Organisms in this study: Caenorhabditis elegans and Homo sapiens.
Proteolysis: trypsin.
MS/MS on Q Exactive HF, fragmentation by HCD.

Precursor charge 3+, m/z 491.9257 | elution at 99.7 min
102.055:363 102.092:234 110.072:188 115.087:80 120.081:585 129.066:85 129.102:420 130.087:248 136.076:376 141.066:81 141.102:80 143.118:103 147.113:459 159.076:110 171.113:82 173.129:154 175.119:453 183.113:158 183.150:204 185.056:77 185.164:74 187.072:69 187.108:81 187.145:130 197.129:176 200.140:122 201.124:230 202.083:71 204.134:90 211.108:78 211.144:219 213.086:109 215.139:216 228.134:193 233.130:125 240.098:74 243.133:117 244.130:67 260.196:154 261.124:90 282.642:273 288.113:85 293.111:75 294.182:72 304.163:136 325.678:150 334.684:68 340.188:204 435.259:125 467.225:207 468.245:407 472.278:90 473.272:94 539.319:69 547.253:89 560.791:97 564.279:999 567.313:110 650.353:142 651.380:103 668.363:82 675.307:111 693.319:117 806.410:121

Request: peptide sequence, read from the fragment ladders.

The neutral mass of the precursor (m/z 491.9257, 3+) is 1472.755 Da.

We read the y series from the C-terminus, starting from water plus a proton (19.018):
y1 175.119: +156.101 = R
y2 304.163: +129.044 = E
y3 467.225: +163.062 = Y
y4 564.279: +97.054 = P
y5 693.319: +129.040 = E
y6 806.410: +113.091 = L/I
MH+ minus the last y ion: 667.35 = a stretch that the mass alone does not identify

b-ion series, N-terminus onward, starting at 1.007 (a proton):
b2 211.144: +210.137 = a gap, perhaps L/I + P
b3 340.188: +129.044 = E
b4 468.245: +128.057 = Q
b5 567.313: +99.068 = V
b6 668.363: +101.050 = T

That gives <gap 210.137>EQVTLEPYER; these steps do not settle the rest. Mass does not tell L from I, so L stands for either.

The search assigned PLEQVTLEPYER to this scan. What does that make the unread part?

PL accounts for the 210.137 gap (calc. 210.137).
Whole peptide: calculated 1472.751 Da, measured 1472.755.

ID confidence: confident
What each peak is:
175.119: y1 +R
304.163: y2 +E
467.225: y3 +Y
564.279: y4 +P
282.642: y4²⁺
693.319: y5 +E
806.410: y6 +L
211.144: b2 +PL
340.188: b3 +E
468.245: b4 +Q
567.313: b5 +V
668.363: b6 +T
547.253: y4-NH3
675.307: y5-H2O
650.353: b6-H2O
183.150: a2
539.319: a5
102.055: imm. E
136.076: imm. Y